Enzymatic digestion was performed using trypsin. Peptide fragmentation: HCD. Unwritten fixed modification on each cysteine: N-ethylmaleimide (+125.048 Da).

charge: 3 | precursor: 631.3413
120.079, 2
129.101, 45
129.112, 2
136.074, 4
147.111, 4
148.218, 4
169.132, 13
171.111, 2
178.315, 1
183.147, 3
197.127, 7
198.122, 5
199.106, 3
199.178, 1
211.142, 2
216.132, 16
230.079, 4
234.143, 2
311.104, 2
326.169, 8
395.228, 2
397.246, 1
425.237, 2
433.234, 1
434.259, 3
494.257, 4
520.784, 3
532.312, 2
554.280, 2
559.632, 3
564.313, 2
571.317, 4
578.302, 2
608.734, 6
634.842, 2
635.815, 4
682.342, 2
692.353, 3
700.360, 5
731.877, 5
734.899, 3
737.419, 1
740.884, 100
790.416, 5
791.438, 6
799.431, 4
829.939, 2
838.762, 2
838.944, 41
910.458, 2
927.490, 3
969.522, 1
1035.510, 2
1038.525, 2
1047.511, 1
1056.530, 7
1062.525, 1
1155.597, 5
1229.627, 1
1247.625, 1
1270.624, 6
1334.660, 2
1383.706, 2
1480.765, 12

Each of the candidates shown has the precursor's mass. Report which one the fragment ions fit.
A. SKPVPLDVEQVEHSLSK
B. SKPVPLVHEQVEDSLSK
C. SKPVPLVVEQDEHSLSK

Pick A, SKPVPLDVEQVEHSLSK. b and y ions matched: 21 for A, 13 for B and 15 for C.

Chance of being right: 99%
Fragment annotation:
147.111 → y1
234.143 → y2
434.259 → y4
571.317 → y5
700.360 → y6
799.431 → y7
927.490 → y8
1056.530 → y9
1155.597 → y10
578.302 → y10++
1270.624 → y11
635.815 → y11++
1383.706 → y12
692.353 → y12++
1480.765 → y13
740.884 → y13++
790.416 → y14++
838.944 → y15++
559.632 → y15+++
216.132 → b2
737.419 → b7
829.939 → b15++
129.101 → y1-H2O
910.458 → y8-NH3
1038.525 → y9-H2O
731.877 → y13-H2O++
198.122 → b2-H2O
199.106 → b2-NH3
395.228 → b4-NH3
169.132 → internal-PV-CO
183.147 → internal-PL-CO
197.127 → internal-PV
211.142 → internal-PL
326.169 → internal-PLD
425.237 → internal-VPLD
554.280 → internal-PLDVE
682.342 → internal-PLDVEQ